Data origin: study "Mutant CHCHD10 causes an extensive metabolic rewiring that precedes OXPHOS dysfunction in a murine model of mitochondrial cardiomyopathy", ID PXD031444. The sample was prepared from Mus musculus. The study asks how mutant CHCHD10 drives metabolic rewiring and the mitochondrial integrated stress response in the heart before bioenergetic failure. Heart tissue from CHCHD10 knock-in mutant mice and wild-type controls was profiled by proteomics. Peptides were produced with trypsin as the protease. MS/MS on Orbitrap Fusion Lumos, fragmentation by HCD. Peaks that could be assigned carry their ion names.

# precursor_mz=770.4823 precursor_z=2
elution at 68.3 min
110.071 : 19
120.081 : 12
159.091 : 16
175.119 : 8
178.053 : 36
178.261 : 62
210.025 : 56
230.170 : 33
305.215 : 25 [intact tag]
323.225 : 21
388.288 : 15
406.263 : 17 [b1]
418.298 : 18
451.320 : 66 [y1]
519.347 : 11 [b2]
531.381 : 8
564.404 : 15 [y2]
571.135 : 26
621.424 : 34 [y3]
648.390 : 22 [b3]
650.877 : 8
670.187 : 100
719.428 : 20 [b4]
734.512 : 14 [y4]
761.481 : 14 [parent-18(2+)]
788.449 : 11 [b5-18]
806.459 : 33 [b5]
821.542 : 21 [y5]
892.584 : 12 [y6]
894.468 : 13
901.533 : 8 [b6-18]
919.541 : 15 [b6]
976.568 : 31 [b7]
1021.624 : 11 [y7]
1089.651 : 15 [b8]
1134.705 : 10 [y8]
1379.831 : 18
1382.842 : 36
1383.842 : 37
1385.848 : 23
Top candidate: [TMTpro]-TLEASLGLK[TMTpro] (99%)
Modified residues: a TMTpro tag on the N-terminus and a TMTpro tag on K9
Monoisotopic mass: 1538.9529 Da
Mass error: -1.8 ppm
Share of listed intensity explained: 42%
Bond coverage: 8 of 8
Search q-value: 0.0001